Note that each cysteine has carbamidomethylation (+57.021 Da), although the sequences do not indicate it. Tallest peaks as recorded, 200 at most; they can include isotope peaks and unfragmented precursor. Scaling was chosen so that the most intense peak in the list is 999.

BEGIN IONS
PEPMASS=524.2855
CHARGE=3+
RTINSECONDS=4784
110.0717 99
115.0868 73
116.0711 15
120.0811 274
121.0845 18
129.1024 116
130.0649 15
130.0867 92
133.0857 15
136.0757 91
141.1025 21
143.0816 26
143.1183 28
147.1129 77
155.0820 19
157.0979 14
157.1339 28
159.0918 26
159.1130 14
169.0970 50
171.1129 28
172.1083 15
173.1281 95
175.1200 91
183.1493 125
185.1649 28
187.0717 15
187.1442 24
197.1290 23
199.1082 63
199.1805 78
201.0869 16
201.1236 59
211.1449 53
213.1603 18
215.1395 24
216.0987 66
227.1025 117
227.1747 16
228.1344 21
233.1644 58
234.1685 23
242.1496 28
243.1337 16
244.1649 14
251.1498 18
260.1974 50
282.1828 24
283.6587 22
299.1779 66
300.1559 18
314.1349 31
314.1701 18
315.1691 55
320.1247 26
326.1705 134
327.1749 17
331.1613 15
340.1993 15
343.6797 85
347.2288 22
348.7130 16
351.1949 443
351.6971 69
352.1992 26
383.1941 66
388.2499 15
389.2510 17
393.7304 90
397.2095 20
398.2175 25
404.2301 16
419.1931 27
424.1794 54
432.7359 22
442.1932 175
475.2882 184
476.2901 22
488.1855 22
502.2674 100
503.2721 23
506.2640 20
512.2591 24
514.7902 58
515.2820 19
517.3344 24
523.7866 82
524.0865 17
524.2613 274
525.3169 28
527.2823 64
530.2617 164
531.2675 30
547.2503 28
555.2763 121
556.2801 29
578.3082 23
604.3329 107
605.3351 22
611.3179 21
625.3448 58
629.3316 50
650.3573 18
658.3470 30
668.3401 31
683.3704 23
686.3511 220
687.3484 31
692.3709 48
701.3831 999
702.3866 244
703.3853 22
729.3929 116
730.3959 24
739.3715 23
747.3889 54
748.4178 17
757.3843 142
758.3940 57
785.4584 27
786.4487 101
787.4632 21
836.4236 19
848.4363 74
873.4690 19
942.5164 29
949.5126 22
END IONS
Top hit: PIDGFVGALPESQIK
Reliability: firm
Other possibilities: none close
Modified residues: none
Mass error: -3.6 ppm
Backbone bonds with an ion: 13 of 14
Precursor neutral mass: 1569.835 Da
Order taken from the database: P1-I2
Peaks accounted for: y6 at 701.3831; y6++ at 351.1949; Imm-F at 120.0811; y6 isotope at 702.3866; b7 at 686.3511; y4 at 475.2882; int PESQ at 442.1932; b5 at 530.2617; b8 at 757.3843; b3 at 326.1705; a2 at 183.1493; int PESQI at 555.2763; int PE at 227.1025; a8 at 729.3929; y1-H2O at 129.1024; y5 at 604.3329; a5 at 502.2674; y1-NH3 at 130.0867; y1 at 147.1129; y6++ isotope at 351.6971; int SQ at 216.0987; b4 at 383.1941; int PE-CO at 199.1082; b8 isotope at 758.3940; b2 at 211.1449; y2 at 260.1974; b6 at 629.3316; b7-H2O at 668.3401; int PES at 314.1349; b7 isotope at 687.3484; b5 isotope at 531.2675; y9 at 942.5164; int PESQI isotope at 556.2801; int QI at 242.1496; int DGFV at 419.1931; int DGF at 320.1247; y6++ 2nd isotope at 352.1992; b5-H2O at 512.2591; a8 isotope at 730.3959; int ALP at 282.1828; a5 isotope at 503.2721; b8-H2O at 739.3715; y6-H2O at 683.3704; b10-H2O at 949.5126; y5 isotope at 605.3351; y4 isotope at 476.2901; y6 2nd isotope at 703.3853; int VGA at 228.1344; b6-H2O at 611.3179; Imm-F isotope at 121.0845; b3 isotope at 327.1749; y3 at 388.2499; int VG at 157.0979

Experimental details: Material from Methylocystis hydrogenophila was analysed. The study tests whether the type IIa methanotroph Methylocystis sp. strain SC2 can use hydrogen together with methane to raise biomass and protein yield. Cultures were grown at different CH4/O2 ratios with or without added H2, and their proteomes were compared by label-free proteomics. Recorded for this sample: strain: SC2; material: cells. The protease used was trypsin. Mass spectrometer: Q Exactive.